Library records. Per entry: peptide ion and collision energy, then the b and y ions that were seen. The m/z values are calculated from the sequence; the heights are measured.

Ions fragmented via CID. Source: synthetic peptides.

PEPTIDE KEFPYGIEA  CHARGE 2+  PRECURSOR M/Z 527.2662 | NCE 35
219.098 (rel. 24) y2+
258.145 (rel. 3) b2+
332.182 (rel. 2) y3+
333.168 (rel. 1) b5++
361.679 (rel. 1) b6++
389.203 (rel. 7) y4+
405.213 (rel. 56) b3+
418.221 (rel. 23) b7++
482.742 (rel. 93) b8++
502.266 (rel. 4) b4+
552.266 (rel. 3) y5+
649.319 (rel. 49) y6+
665.329 (rel. 16) b5+
722.351 (rel. 14) b6+
796.388 (rel. 8) y7+
835.435 (rel. 100) b7+
925.430 (rel. 2) y8+
964.477 (rel. 15) b8+

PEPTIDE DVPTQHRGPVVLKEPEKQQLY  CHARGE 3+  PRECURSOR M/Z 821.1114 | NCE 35
295.165 (rel. 5) y2+
312.155 (rel. 1) b3+
339.664 (rel. 2) b6++
340.192 (rel. 1) y5++
413.203 (rel. 1) b4+
417.714 (rel. 1) b7++
423.224 (rel. 7) y3+
446.225 (rel. 1) b8++
453.240 (rel. 2) y7++
494.752 (rel. 3) b9++
517.761 (rel. 1) y8++
541.262 (rel. 2) b5+
544.286 (rel. 20) b10++
551.282 (rel. 4) y4+
581.809 (rel. 8) y9++
593.820 (rel. 26) b11++
638.351 (rel. 5) y10++
650.362 (rel. 55) b12++
678.321 (rel. 22) b6+
679.377 (rel. 16) y5+
714.410 (rel. 33) b13++
737.419 (rel. 1) y12++
778.931 (rel. 48) b14++
785.946 (rel. 8) y13++
808.420 (rel. 2) y6+
827.457 (rel. 2) b15++
834.422 (rel. 9) b7+
891.979 (rel. 13) b16++
892.507 (rel. 27) y15++
905.473 (rel. 100) y7+
956.026 (rel. 34) b17++
961.036 (rel. 21) y16++
988.496 (rel. 2) b9+
1020.055 (rel. 23) b18++
1025.066 (rel. 10) y17++
1034.515 (rel. 59) y8+
1075.589 (rel. 19) y18++
1084.085 (rel. 44) b19++
1087.564 (rel. 5) b10+
1124.116 (rel. 97) y19++
1140.627 (rel. 14) b20++
1162.610 (rel. 20) y9+
1186.633 (rel. 9) b11+
1275.694 (rel. 10) y10+
1299.717 (rel. 7) b12+
1374.763 (rel. 2) y11+
1427.812 (rel. 1) b13+
1473.831 (rel. 1) y12+
1556.854 (rel. 2) b14+
1570.884 (rel. 1) y13+
1627.905 (rel. 1) y14+
1782.950 (rel. 1) b16+
1784.006 (rel. 1) y15+

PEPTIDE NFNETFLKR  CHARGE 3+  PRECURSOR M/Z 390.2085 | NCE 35
152.111 (rel. 1) y2++
175.119 (rel. 3) y1+
208.653 (rel. 1) y3++
262.119 (rel. 17) b2+
282.187 (rel. 5) y4++
303.214 (rel. 1) y2+
332.711 (rel. 10) y5++
376.162 (rel. 1) b3+
397.232 (rel. 5) y6++
416.298 (rel. 2) y3+
454.253 (rel. 100) y7++
497.753 (rel. 1) b8++
505.204 (rel. 1) b4+
527.788 (rel. 24) y8++
563.366 (rel. 1) y4+
606.252 (rel. 1) b5+
664.414 (rel. 1) y5+
753.320 (rel. 1) b6+
793.457 (rel. 1) y6+

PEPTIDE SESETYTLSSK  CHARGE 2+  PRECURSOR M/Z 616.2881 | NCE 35
217.082 (rel. 25) b2+
234.145 (rel. 3) y2+
268.158 (rel. 1) y5++
304.114 (rel. 6) b3+
321.177 (rel. 15) y3+
349.690 (rel. 1) y6++
400.213 (rel. 1) y7++
433.157 (rel. 9) b4+
434.261 (rel. 10) y4+
508.251 (rel. 7) y9++
534.204 (rel. 7) b5+
535.309 (rel. 23) y5+
572.772 (rel. 2) y10++
697.268 (rel. 5) b6+
698.372 (rel. 33) y6+
798.315 (rel. 3) b7+
799.420 (rel. 60) y7+
911.399 (rel. 6) b8+
928.462 (rel. 16) y8+
998.431 (rel. 7) b9+
1015.494 (rel. 100) y9+
1085.463 (rel. 1) b10+
1144.537 (rel. 1) y10+

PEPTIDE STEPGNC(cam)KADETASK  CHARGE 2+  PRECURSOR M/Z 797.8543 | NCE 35
234.145 (rel. 1) y2+
305.182 (rel. 1) y3+
318.130 (rel. 1) b3+
406.230 (rel. 3) y4+
415.182 (rel. 1) b4+
425.219 (rel. 1) y8++
472.204 (rel. 1) b5+
473.208 (rel. 1) b9++
505.235 (rel. 1) y9++
535.272 (rel. 7) y5+
562.256 (rel. 1) y10++
586.247 (rel. 1) b6+
590.767 (rel. 2) y11++
595.243 (rel. 1) b11++
639.293 (rel. 100) y12++
645.767 (rel. 1) b12++
650.299 (rel. 2) y6+
681.286 (rel. 1) b13++
703.814 (rel. 5) y13++
721.336 (rel. 4) y7+
724.802 (rel. 1) b14++
746.277 (rel. 1) b7+
754.338 (rel. 1) y14++
849.431 (rel. 2) y8+
874.372 (rel. 1) b8+
945.409 (rel. 1) b9+
1009.462 (rel. 4) y9+
1060.436 (rel. 6) b10+
1123.505 (rel. 2) y10+
1180.526 (rel. 2) y11+
1189.479 (rel. 4) b11+
1277.579 (rel. 10) y12+
1290.527 (rel. 1) b12+
1361.564 (rel. 2) b13+
1406.622 (rel. 1) y13+
1448.596 (rel. 1) b14+

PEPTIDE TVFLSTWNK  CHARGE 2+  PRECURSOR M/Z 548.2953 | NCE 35
201.123 (rel. 23) b2+
261.156 (rel. 5) y2+
348.192 (rel. 12) b3+
374.703 (rel. 1) y6++
447.235 (rel. 5) y3+
448.237 (rel. 22) y7++
461.276 (rel. 12) b4+
497.771 (rel. 1) y8++
548.283 (rel. 1) y4+
548.308 (rel. 1) b5+
635.315 (rel. 26) y5+
649.356 (rel. 1) b6+
748.399 (rel. 15) y6+
835.435 (rel. 1) b7+
895.467 (rel. 100) y7+
949.478 (rel. 2) b8+
994.536 (rel. 1) y8+

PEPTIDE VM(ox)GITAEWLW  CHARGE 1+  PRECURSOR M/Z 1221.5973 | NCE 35
417.217 (rel. 1) b4+
504.261 (rel. 1) y3+
518.264 (rel. 1) b5+
589.301 (rel. 4) b6+
633.303 (rel. 2) y4+
704.340 (rel. 1) y5+
718.344 (rel. 12) b7+
805.388 (rel. 7) y6+
904.423 (rel. 38) b8+
918.472 (rel. 12) y7+
975.493 (rel. 4) y8+
1017.507 (rel. 100) b9+
1122.529 (rel. 1) y9+

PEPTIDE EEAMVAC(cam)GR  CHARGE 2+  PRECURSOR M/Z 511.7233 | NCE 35
175.119 (rel. 3) y1+
232.108 (rel. 8) y4++
232.140 (rel. 8) y2+
259.092 (rel. 3) b2+
281.642 (rel. 1) y5++
330.130 (rel. 3) b3+
347.162 (rel. 2) y6++
382.681 (rel. 4) y7++
392.171 (rel. 21) y3+
447.202 (rel. 6) y8++
461.170 (rel. 5) b4+
463.208 (rel. 100) y4+
560.238 (rel. 12) b5+
562.277 (rel. 48) y5+
631.276 (rel. 4) b6+
693.317 (rel. 6) y6+
764.354 (rel. 9) y7+
791.306 (rel. 1) b7+
848.328 (rel. 2) b8+
893.397 (rel. 37) y8+

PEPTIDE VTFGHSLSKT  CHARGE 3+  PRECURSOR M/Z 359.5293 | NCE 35
120.066 (rel. 1) y1+
168.100 (rel. 1) y3++
201.123 (rel. 16) b2+
248.160 (rel. 1) y2+
268.158 (rel. 1) y5++
271.640 (rel. 1) b5++
315.156 (rel. 1) b6++
335.193 (rel. 1) y3+
336.687 (rel. 2) y6++
365.198 (rel. 1) y7++
371.698 (rel. 1) b7++
415.214 (rel. 1) b8++
438.732 (rel. 100) y8++
448.277 (rel. 1) y4+
479.261 (rel. 1) b9++
489.256 (rel. 39) y9++
535.309 (rel. 1) y5+
542.272 (rel. 1) b5+
629.304 (rel. 1) b6+
672.367 (rel. 1) y6+
729.389 (rel. 1) y7+
742.388 (rel. 1) b7+
829.420 (rel. 1) b8+

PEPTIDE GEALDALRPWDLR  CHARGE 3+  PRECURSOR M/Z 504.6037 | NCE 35
175.119 (rel. 1) y1+
187.071 (rel. 10) b2+
258.108 (rel. 6) b3+
288.203 (rel. 10) y2+
295.158 (rel. 1) y4++
343.685 (rel. 5) y5++
371.193 (rel. 4) b4+
403.230 (rel. 1) y3+
413.725 (rel. 16) b8++
421.735 (rel. 9) y6++
462.251 (rel. 1) b9++
478.277 (rel. 6) y7++
486.219 (rel. 4) b5+
513.796 (rel. 5) y8++
555.291 (rel. 1) b10++
557.257 (rel. 1) b6+
571.309 (rel. 19) y9++
589.309 (rel. 1) y4+
612.804 (rel. 4) b11++
627.851 (rel. 29) y10++
663.370 (rel. 100) y11++
669.346 (rel. 1) b12++
670.341 (rel. 3) b7+
686.362 (rel. 15) y5+
826.442 (rel. 1) b8+

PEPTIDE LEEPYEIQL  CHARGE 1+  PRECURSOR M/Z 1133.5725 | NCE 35
372.177 (rel. 2) b3+
373.245 (rel. 1) y3+
469.229 (rel. 1) b4+
502.287 (rel. 1) y4+
632.293 (rel. 10) b5+
665.350 (rel. 1) y5+
761.335 (rel. 28) b6+
762.403 (rel. 45) y6+
874.419 (rel. 100) b7+
891.446 (rel. 13) y7+
1002.478 (rel. 52) b8+
1020.488 (rel. 3) y8+